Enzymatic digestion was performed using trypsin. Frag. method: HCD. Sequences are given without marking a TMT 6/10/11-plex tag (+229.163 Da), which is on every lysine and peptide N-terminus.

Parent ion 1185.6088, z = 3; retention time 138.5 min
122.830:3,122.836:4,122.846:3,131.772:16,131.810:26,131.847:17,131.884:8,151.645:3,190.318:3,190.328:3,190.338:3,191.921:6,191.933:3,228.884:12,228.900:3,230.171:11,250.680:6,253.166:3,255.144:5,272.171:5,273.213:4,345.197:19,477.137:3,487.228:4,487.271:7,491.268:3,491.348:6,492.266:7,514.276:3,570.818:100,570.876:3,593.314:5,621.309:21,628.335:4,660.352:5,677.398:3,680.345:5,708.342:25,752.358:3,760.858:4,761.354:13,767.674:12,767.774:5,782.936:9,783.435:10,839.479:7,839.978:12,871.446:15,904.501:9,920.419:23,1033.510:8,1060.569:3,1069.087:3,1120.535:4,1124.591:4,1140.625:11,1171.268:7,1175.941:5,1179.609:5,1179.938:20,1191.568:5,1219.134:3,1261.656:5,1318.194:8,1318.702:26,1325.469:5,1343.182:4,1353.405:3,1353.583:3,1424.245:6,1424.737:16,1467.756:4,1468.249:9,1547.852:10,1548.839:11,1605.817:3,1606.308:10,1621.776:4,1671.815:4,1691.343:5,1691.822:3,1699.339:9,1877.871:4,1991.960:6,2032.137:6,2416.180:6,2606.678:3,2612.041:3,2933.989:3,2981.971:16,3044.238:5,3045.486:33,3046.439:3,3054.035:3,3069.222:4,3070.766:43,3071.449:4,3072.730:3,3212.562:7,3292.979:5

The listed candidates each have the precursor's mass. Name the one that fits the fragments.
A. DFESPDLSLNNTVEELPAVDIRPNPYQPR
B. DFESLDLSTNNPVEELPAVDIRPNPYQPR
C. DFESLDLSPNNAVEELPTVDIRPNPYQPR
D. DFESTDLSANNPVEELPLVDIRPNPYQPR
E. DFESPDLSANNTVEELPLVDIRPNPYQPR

(E)
b and y ions that find a matching peak: 19 for A, 14 for B, 14 for C, 17 for D and 23 for E.

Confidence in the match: confident, 99%
Ion assignments: 272.171 = y2; 660.352 = y5; 871.446 = y7; 514.276 = y8²⁺; 1140.625 = y9; 570.818 = y9²⁺; 628.335 = y10²⁺; 782.936 = y13²⁺; 839.479 = y14²⁺; 1261.656 = y22²⁺; 1318.194 = y23²⁺; 1424.245 = y25²⁺; 1467.756 = y26²⁺; 1605.817 = y28²⁺; 345.197 = b1; 492.266 = b2; 621.309 = b3; 708.342 = b4; 920.419 = b6; 1033.510 = b7; 1120.535 = b8; 1191.568 = b9; 1877.871 = b15; 255.144 = y2-NH3; 1547.852 = y13-NH3; 3045.486 = y27-H2O; 593.314 = a3; 680.345 = a4; 1179.609 = p-H2O³⁺; 1179.938 = p-NH3³⁺; 230.171 = tag ion; 783.435 = y13²⁺ iso1; 839.978 = y14²⁺ iso1; 1424.737 = y25²⁺ iso1; 1468.249 = y26²⁺ iso1; 1606.308 = y28²⁺ iso1